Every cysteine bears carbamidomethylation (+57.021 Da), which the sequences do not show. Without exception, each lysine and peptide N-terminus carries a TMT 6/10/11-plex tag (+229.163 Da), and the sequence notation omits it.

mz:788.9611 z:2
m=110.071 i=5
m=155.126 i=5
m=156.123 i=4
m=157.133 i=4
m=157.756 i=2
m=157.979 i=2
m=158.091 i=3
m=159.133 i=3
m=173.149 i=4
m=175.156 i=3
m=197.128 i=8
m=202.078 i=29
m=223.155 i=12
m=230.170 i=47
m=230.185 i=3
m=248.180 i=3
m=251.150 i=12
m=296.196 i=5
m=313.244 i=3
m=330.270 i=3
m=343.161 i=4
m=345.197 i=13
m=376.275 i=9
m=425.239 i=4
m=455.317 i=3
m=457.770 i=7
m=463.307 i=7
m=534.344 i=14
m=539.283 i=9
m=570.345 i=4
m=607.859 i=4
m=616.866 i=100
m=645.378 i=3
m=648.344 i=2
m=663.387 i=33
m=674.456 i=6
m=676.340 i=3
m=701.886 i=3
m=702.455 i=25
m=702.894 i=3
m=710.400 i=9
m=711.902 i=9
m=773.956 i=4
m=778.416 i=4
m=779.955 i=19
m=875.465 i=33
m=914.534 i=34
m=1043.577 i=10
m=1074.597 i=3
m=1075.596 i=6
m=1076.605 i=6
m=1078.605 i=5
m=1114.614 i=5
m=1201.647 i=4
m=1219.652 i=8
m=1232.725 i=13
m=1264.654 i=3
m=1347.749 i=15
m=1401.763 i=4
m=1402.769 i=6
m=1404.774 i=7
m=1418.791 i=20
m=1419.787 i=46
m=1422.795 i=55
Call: DKPDEASK (99%)
Modified residues: only the fixed ones
Matched intensity: 53%
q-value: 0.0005
Labelled peaks:
230.170,intact tag
345.197,b1
376.275,y1
455.317,int(KP)
457.770,b4++
463.307,y2
534.344,y3
570.345,int(KPD)
607.859,y7-H2O++
616.866,y7++
645.378,y4-H2O
663.387,y4
674.456,a2
702.455,b2
778.416,y5
779.955,p-H2O++
875.465,y6
914.534,b4
1043.577,b5
1114.614,b6
1201.647,b7
1232.725,y7

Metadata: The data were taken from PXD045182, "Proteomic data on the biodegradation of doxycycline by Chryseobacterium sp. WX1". The sample derives from Chryseobacterium sp. P567. Recorded for this sample: strain: WX1; material: cells; time: 24 h; medium: doxycycline degradation medium. For digestion, trypsin was used. The measurements used Orbitrap Exploris 480 as the mass spectrometer and HCD for fragmentation.